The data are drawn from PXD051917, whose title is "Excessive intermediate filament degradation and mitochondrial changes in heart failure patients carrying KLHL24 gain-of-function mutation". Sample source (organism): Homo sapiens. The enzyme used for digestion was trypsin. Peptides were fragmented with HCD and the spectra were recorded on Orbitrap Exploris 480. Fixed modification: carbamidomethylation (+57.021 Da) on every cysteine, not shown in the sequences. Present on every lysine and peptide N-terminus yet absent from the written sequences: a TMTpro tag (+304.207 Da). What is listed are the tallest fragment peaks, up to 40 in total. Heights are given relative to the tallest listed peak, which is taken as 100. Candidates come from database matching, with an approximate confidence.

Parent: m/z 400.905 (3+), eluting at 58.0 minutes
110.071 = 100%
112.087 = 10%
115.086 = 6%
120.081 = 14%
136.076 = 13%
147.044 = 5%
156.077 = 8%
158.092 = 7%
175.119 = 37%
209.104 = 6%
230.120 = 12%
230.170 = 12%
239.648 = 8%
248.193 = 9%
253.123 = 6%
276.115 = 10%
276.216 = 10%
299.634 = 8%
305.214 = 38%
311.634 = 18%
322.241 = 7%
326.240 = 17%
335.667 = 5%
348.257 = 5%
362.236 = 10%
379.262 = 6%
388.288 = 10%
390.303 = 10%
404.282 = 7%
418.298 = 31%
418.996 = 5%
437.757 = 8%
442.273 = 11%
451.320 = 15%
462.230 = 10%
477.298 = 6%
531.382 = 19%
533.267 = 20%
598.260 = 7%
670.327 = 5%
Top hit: LIHAASER
Probability correct: 99%
Calculated mass: 1199.6947 Da | Backbone bonds with an ion: 5 of 7 | From protein: Ubiquitin-associated domain-containing protein 1 (UBAC1, Q9BSL1) | Position in protein: 63-70 | Protein's organism: Homo sapiens | Measured neutral mass: 1199.693 Da | Order not shown by the fragments: A5-E7
Interpreted peaks: 110.071 imm(H); 112.087 imm(R-NH3); 158.092 y1-NH3; 175.119 y1; 209.104 HA internal; 305.214 tag ion; 335.667 y6++; 390.303 a1; 418.298 b1; 462.230 y4; 531.382 b2; 533.267 y5; 670.327 y6